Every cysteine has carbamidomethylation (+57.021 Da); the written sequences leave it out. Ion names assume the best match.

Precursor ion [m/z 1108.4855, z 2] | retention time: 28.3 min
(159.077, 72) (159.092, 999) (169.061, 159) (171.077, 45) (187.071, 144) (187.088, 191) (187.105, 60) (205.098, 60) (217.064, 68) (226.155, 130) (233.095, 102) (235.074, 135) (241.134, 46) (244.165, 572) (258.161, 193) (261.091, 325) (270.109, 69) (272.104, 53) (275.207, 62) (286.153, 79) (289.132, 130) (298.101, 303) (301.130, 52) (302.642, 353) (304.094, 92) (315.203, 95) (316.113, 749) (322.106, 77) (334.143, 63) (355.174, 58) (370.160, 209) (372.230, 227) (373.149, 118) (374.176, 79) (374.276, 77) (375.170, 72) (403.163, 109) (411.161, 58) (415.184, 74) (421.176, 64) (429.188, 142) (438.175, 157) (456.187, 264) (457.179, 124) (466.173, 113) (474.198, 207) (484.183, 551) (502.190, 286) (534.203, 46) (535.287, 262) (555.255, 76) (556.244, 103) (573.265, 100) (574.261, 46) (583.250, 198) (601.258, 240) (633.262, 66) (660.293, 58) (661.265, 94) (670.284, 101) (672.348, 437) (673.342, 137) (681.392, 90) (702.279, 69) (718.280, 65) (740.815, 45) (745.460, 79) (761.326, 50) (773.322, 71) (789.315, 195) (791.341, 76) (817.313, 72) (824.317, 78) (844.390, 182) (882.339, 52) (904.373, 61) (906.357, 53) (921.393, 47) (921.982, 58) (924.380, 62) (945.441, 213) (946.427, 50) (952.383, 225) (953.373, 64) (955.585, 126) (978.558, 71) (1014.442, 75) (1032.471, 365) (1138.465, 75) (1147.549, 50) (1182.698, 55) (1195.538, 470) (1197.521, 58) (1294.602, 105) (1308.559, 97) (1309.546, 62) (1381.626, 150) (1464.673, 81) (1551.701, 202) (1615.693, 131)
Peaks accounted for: {"y2": 244.165, "y3": 315.203, "y4": 372.230, "y5": 535.287, "y6": 672.348, "y8": 844.390, "y9": 945.441, "y10": 1032.471, "y11": 1195.538, "y12": 1294.602, "y13": 1381.626, "y15": 1615.693, "b2": 187.071, "b3": 316.113, "b4": 502.190, "b5": 601.258, "y2-H2O": 226.155, "y14-CH4SO": 1464.673, "y15-CH4SO": 1551.701, "b2-H2O": 169.061, "b3-H2O": 298.101, "b4-H2O": 484.183, "b5-H2O": 583.250, "b6-H2O": 670.284, "b7-H2O": 817.313, "a2": 159.077, "a4": 474.198, "a5": 573.265, "internal SM[+15.9949]-H2O": 217.064, "internal SM[+15.9949]": 235.074, "internal WV-CO": 258.161, "internal WV": 286.153, "internal HY": 301.130, "internal SM[+15.9949]S-H2O": 304.094, "internal SM[+15.9949]S": 322.106, "internal VSM[+15.9949]": 334.143, "internal GEW": 373.149, "internal TGDH": 411.161, "internal VSM[+15.9949]S": 421.176, "internal HYGA": 429.188, "imm. W": 159.092}
Candidate peptides: {"EGEWVSM[+15.9949]SVYSTGDHYGAPK": "99%"}
Chemical formula: C97H138N24O34S
Error: +1.6 ppm
Intensity explained: 61%
Backbone bonds with an ion: 15 of 19
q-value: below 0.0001
Organism: Echinococcus multilocularis
Precursor neutral mass: 2214.956 Da
Order taken from the database: E1-G2, S6-M7, G13-D14, P19-K20

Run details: The biological material was derived from Echinococcus multilocularis. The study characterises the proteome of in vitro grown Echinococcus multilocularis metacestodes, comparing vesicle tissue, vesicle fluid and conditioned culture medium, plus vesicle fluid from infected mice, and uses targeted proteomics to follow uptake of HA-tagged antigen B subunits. Recorded for this sample: material: metacestode vesicle tissue; method: nanoLC C18, Q Exactive, data-dependent label-free. For digestion, trypsin was used. Ions fragmented via HCD.